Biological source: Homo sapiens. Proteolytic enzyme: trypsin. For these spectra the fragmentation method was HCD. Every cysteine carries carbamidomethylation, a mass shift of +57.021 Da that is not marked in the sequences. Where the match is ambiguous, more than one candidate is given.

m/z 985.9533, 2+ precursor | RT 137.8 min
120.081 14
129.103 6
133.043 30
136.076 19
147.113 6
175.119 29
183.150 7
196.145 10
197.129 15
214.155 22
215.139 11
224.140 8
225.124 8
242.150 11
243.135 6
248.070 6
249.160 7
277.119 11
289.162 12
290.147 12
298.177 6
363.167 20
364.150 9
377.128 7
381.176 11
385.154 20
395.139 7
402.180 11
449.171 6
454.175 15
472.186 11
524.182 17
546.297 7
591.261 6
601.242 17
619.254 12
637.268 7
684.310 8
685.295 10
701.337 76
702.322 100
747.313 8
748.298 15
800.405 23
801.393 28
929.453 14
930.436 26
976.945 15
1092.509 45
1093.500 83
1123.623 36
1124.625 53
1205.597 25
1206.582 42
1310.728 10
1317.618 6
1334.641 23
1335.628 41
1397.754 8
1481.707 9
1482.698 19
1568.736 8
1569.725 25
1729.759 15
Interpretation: QLCSFEIYEVPWEDR (0.60); else QLCSFEIYEVPWEN[Deamidated]R (0.30)
Observed mass: 1969.892 Da
Peak annotations for the leading candidate: 120.081 (immonium F), 133.043 (immonium C(cam)), 136.076 (immonium Y), 175.119 (y_1), 197.129 (int VP), 214.155 (a_2), 215.139 (int EI-CO), 224.140 (b_2-H2O), 225.124 (b_2-NH3), 242.150 (b_2), 243.135 (int EI), 248.070 (int CS), 277.119 (int FE), 290.147 (y_2), 364.150 (int SFE), 377.128 (int CSF-H2O), 385.154 (b_3-NH3), 395.139 (int CSF), 402.180 (b_3), 472.186 (b_4-NH3), 524.182 (int CSFE), 619.254 (b_5-NH3), 684.310 (y_5-H2O), 685.295 (y_5-NH3), 702.322 (y_5), 747.313 (b_6-H2O), 748.298 (b_6-NH3), 801.393 (y_6), 930.436 (y_7), 976.945 (precursor-H2O²⁺), 1093.500 (y_8), 1206.582 (y_9), 1317.618 (y_10-H2O), 1335.628 (y_10), 1482.698 (y_11), 1569.725 (y_12), 1729.759 (y_13)